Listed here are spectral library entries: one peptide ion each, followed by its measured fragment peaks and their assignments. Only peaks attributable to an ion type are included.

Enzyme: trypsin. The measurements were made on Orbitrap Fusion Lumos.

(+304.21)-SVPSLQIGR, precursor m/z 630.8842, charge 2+
mz=770.451 int=100 [y7]
mz=491.315 int=75 [b2]
mz=392.246 int=59 [b1]
mz=788.484 int=45 [b5]
mz=916.541 int=41 [b6]
mz=675.399 int=40 [b4]
mz=869.519 int=28 [y8]
mz=753.423 int=27 [y7-17]
mz=657.388 int=23 [b4-18]
mz=463.321 int=21 [a2]
mz=305.215 int=20 [tag ion]
mz=621.879 int=18 [p-18^2]
Certainty: confident, 99%

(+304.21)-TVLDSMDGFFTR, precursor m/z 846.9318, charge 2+
mz=627.324 int=100 [y5]
mz=960.422 int=33 [y8]
mz=733.437 int=16 [b4]
mz=1066.535 int=16 [b7]
mz=175.118 int=15 [y1]
mz=505.330 int=14 [b2]
mz=618.412 int=13 [b3]
mz=1075.457 int=12 [y9]
mz=406.260 int=11 [b1]
mz=305.214 int=11 [tag ion]
Certainty: confident, 99%